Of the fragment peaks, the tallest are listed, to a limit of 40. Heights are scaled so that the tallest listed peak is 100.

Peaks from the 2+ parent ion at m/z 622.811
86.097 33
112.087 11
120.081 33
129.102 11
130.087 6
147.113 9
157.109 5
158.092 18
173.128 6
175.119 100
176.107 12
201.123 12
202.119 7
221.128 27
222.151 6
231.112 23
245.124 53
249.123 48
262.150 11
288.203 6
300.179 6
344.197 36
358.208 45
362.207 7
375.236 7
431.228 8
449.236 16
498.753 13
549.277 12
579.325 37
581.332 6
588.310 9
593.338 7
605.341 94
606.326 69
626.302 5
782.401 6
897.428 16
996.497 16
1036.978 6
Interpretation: FTVDEKNYTK (0.99)
Modified residues: none; Monoisotopic mass: 1243.6085 Da; Share of listed intensity explained: 26%; Bonds covered: 5 of 9; Source protein: Acireductone dioxygenase (ADI1, Q9BV57)
Fragment matches:
y1 147.113
y6 782.401
y7 897.428
y8 996.497
y8++ 498.753
y9++ 549.277
b2 249.123
y1-H2O 129.102
y1-NH3 130.087
b2-H2O 231.112
a2 221.128
imm F 120.081

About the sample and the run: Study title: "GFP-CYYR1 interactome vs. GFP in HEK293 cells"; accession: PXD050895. Source species: Homo sapiens. The digestion used trypsin. Note that the data were acquired on Q Exactive HF-X with HCD fragmentation.